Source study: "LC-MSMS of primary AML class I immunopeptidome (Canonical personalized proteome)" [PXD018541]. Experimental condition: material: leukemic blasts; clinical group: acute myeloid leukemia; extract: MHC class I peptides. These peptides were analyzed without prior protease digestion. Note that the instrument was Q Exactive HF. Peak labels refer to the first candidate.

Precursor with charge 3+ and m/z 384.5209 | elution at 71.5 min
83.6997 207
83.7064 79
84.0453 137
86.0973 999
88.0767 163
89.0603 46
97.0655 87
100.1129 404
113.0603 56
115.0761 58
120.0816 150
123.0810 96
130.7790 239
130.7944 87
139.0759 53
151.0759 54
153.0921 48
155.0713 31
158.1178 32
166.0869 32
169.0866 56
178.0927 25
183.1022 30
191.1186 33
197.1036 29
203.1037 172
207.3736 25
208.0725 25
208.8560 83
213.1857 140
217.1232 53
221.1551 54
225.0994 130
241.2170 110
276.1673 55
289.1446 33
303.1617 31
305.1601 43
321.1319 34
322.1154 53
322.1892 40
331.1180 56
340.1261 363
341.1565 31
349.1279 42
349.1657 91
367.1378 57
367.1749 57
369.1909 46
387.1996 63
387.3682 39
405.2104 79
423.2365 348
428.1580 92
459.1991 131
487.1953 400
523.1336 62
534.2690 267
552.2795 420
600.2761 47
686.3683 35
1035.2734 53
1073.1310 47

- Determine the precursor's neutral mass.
  1150.541 Da, found by subtracting 1.00728 from the m/z and multiplying the difference by 3.

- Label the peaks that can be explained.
  y1 +F = 166.0869; y2 +R = 322.1892; y3 +T = 423.2365; y4 +E = 552.2795; b2 +SH = 225.0994; b3 +D = 340.1261; b4 +F = 487.1953; b5 +L = 600.2761; y2-17 = 305.1601; y4-18 = 534.2690; b3-18 = 322.1154; a2 = 197.1036; a4 = 459.1991; internal ETR-18 = 369.1909; internal ETR = 387.1996; E-18 immonium = 84.0453; L/I immonium = 86.0973; F immonium = 120.0816

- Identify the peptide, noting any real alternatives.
  SHDFLETRF (confidence 0.99)

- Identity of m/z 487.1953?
  The signal at m/z 487.1953 corresponds to b4, namely the first 4 residues (SHDF), charge 1+.